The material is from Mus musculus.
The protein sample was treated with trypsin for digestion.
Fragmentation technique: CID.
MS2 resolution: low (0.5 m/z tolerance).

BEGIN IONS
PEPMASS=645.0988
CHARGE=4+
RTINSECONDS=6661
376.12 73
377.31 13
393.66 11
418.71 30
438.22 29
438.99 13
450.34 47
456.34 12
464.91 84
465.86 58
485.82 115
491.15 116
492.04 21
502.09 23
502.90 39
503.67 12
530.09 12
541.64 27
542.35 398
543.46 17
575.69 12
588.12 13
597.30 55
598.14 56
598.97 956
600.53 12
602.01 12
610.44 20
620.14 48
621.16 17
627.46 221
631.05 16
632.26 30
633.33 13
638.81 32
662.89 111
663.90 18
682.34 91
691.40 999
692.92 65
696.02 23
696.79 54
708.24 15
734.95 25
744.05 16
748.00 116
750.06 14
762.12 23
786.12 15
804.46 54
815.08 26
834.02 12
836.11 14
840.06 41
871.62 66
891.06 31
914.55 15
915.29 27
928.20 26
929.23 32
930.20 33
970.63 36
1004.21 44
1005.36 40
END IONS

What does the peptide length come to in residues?
Residue count: 19.

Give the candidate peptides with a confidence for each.
(tmt)-SLQDIIAILGMDELSEEDK(tmt) (confidence 0.99)

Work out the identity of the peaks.
376.12: y1
377.31: y1 isotope
485.82: b7 2+
491.15: y2
492.04: y2 isotope
542.35: b8 2+
598.97: b9 2+
620.14: y3
621.16: y3 isotope
627.46: b10 2+
662.89: y9 2+
682.34: y10-H2O 2+
691.40: y10 2+
692.92: b11 2+
748.00: y11 2+
804.46: y12 2+
840.06: y13 2+

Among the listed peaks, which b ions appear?
b7, b8, b9, b10 and b11.

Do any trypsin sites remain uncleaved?
No missed cleavages.